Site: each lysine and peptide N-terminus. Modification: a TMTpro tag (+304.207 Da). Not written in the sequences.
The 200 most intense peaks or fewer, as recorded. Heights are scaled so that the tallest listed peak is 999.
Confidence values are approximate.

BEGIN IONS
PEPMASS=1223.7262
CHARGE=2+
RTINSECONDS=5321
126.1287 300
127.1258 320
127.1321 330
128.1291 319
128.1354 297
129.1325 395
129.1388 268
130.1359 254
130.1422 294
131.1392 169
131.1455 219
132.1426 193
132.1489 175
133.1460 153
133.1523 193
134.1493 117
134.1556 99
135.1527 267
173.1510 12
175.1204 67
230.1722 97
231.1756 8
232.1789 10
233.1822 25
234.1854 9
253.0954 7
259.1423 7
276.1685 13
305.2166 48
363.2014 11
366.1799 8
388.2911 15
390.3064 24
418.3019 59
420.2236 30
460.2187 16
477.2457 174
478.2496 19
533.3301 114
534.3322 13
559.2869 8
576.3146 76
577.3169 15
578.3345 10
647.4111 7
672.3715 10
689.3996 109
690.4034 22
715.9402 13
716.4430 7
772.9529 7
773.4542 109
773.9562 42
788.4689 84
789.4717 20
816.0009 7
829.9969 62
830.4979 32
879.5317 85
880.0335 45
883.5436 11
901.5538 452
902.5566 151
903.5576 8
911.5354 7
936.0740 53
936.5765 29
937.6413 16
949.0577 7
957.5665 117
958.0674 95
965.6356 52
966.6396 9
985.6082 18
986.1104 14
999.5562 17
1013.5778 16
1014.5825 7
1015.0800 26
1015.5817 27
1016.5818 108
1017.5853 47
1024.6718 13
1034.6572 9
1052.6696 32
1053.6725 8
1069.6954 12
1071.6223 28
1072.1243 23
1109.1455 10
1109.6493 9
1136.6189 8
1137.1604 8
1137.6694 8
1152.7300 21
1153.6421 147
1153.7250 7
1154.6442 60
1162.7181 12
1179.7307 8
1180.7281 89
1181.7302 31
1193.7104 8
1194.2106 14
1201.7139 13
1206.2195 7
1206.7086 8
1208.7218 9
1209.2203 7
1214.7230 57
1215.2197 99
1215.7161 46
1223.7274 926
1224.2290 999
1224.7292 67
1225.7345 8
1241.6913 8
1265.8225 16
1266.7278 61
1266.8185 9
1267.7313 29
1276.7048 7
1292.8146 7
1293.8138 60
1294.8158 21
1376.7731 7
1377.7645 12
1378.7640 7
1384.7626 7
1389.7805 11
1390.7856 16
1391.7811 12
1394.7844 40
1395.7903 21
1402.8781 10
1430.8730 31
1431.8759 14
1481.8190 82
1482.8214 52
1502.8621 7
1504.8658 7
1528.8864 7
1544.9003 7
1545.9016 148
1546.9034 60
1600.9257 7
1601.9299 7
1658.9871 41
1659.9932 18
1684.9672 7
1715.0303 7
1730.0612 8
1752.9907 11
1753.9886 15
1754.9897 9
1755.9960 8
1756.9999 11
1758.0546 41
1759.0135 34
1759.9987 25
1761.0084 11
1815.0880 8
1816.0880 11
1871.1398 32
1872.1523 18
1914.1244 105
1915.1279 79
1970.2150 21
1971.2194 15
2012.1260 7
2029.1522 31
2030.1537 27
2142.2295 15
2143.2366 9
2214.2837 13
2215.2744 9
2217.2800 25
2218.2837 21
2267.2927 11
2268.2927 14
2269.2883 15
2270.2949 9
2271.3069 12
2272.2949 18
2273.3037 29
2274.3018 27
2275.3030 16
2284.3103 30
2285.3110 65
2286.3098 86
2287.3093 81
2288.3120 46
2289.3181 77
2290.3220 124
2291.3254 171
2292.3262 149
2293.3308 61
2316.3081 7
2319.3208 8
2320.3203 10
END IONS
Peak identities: 126.1287: reporter, 127.1258: reporter, 127.1321: reporter, 128.1291: reporter, 128.1354: reporter, 129.1325: reporter, 129.1388: reporter, 130.1359: reporter, 130.1422: reporter, 131.1392: reporter, 131.1455: reporter, 132.1426: reporter, 132.1489: reporter, 133.1460: reporter, 133.1523: reporter, 134.1493: reporter, 134.1556: reporter, 135.1527: reporter, 175.1204: y1, 253.0954: int HD, 259.1423: y2-NH3, 276.1685: y2, 305.2166: whole tag, 363.2014: y3, 366.1799: int IHD, 390.3064: a1, 418.3019: b1, 420.2236: y4, 460.2187: y5-NH3, 477.2457: y5, 478.2496: y5 isotope, 533.3301: b2, 534.3322: b2 isotope, 559.2869: y6-NH3, 576.3146: y6, 577.3169: y6 isotope, 672.3715: y7-NH3, 689.3996: y7, 690.4034: y7 isotope, 773.4542: b8++, 773.9562: b8++ isotope, 788.4689: y8, 789.4717: y8 isotope, 829.9969: b9++, 830.4979: b9++ isotope, 879.5317: b10++, 880.0335: b10++ isotope, 883.5436: y9-H2O, 901.5538: y9, 902.5566: y9 isotope, 903.5576: y9 2nd isotope, 936.0740: b11++, 936.5765: b11++ isotope, 937.6413: a3, 949.0577: y15-NH3++, 957.5665: y15++, 958.0674: y15++ isotope, 965.6356: b3, 966.6396: b3 isotope, 985.6082: b12++, 986.1104: b12++ isotope, 999.5562: y10-NH3, 1015.0800: y16++, 1015.5817: y16++ isotope, 1016.5818: y10, 1017.5853: y10 isotope, 1024.6718: a4, 1034.6572: b4-H2O, 1052.6696: b4, 1053.6725: b4 isotope, 1136.6189: y11-NH3, 1152.7300: a5, 1153.6421: y11, 1153.7250: a5 isotope, 1154.6442: y11 isotope, 1162.7181: b5-H2O, 1180.7281: b5, 1181.7302: b5 isotope, 1214.7230: precursor-H2O++, 1215.2197: precursor-NH3++, 1215.7161: precursor-NH3++ isotope, 1223.7274: precursor++, 1224.2290: precursor++ isotope, 1224.7292: precursor++ 2nd isotope, 1265.8225: a6, 1266.7278: y12, 1266.8185: a6 isotope, 1267.7313: y12 isotope, 1293.8138: b6, 1294.8158: b6 isotope, 1376.7731: y13-H2O, 1377.7645: y13-NH3, 1378.7640: y13-NH3 isotope, 1394.7844: y13, 1395.7903: y13 isotope, 1402.8781: a7, 1430.8730: b7, 1431.8759: b7 isotope, 1481.8190: y14, 1482.8214: y14 isotope, 1528.8864: b8-NH3, 1545.9016: b8, 1546.9034: b8 isotope, 1658.9871: b9, 1659.9932: b9 isotope, 1730.0612: a10, 1758.0546: b10, 1871.1398: b11, 1872.1523: b11 isotope, 1914.1244: y15, 1915.1279: y15 isotope, 1970.2150: b12, 1971.2194: b12 isotope, 2012.1260: y16-NH3, 2029.1522: y16, 2030.1537: y16 isotope
Proposed sequence: LDKSQIHDIVLVGGSTR
Match confidence: near certain
Mods: only the fixed ones; Elemental formula: C95[13C]14H186N26[15N]4O32; Theoretical neutral mass: 2445.4201 Da; Protein match: Heat shock cognate 71 kDa protein (Hspa8, P63017); Organism: Mus musculus; Precursor neutral mass: 2445.438 Da; Residues whose order the peaks leave open: none

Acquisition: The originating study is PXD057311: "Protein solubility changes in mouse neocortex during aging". Organism: Mus musculus. Neocortex tissue fractions run on short gels, in-gel trypsin digestion, TMT 18-plex labelling, pooling, basic pH reverse phase fractionation, nano C18 LC-MS/MS (90 min gradient) in data-dependent HCD mode on an Orbitrap. Sample conditions: run type: fraction series; material: neocortex; fraction: basic pH fraction 20. Enzyme used for proteolysis: trypsin. For these measurements the instrument was Orbitrap Exploris 480 and fragmentation was done by HCD.